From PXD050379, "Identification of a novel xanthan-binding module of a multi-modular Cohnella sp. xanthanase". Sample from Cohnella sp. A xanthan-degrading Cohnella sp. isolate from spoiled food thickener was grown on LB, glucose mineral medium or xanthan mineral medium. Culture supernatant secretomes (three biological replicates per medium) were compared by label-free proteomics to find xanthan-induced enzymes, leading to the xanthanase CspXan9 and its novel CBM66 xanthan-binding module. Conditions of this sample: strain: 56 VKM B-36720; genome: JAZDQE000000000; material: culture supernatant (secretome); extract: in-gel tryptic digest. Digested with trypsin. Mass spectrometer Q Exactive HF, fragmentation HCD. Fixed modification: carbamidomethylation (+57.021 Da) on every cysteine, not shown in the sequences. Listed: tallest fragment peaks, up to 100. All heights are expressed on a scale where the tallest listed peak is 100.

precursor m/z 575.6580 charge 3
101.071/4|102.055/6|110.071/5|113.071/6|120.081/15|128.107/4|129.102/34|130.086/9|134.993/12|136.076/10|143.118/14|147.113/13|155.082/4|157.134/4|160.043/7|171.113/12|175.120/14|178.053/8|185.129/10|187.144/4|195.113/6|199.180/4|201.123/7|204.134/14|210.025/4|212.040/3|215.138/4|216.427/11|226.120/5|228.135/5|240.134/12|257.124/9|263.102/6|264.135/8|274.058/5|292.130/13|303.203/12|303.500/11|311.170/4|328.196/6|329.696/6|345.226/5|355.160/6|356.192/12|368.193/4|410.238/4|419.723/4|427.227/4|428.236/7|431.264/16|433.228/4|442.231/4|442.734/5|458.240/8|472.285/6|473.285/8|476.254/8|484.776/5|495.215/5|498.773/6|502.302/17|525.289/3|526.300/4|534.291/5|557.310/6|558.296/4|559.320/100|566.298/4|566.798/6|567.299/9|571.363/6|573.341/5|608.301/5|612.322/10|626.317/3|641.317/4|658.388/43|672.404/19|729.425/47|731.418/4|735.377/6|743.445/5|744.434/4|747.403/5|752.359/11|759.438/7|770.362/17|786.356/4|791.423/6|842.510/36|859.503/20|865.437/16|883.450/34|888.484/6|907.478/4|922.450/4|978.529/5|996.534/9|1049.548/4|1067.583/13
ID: EKPQEGTIIAVGAGAVGK [very strong]
Molecular formula: C75H129N21O25; Monoisotopic mass: 1723.9468 Da; Precursor error: +3.1 ppm; Explained intensity: 58%; Backbone bonds with an ion: 10 of 17; Source protein: Co-chaperonin GroES (groES, A0ABT6TBL6); Residues: 32-49; Residues whose order the peaks leave open: E1-T7, G14-A15
Identified fragments: 101.07 is Imm-Q | 102.06 is a1 | 129.10 is y1-H2O | 130.09 is y1-NH3 | 143.12 is AV-CO internal | 147.11 is y1 | 157.13 is IA-CO internal | 171.11 is AV internal | 185.13 is IA internal | 187.14 is TI-CO internal | 204.13 is y2 | 215.14 is TI internal | 226.12 is PQ internal | 228.14 is AVG internal | 240.13 is b2-H2O | 257.12 is GAGA internal | 303.20 is y3 | 329.70 is y8 2+ | 355.16 is PQE internal | 431.26 is y5 | 433.23 is b8-H2O 2+ | 442.23 is b8 2+ | 442.73 is b8 2+ isotope | 498.77 is b9 2+ | 502.30 is y6 | 525.29 is b10-H2O 2+ | 534.29 is b10 2+ | 559.32 is y7 | 626.32 is PQEGTI internal | 658.39 is y8 | 729.43 is y9 | 752.36 is b7-H2O | 770.36 is b7 | 842.51 is y10 | 865.44 is b8-H2O | 883.45 is b8 | 978.53 is b9-H2O | 996.53 is b9 | 1067.58 is b10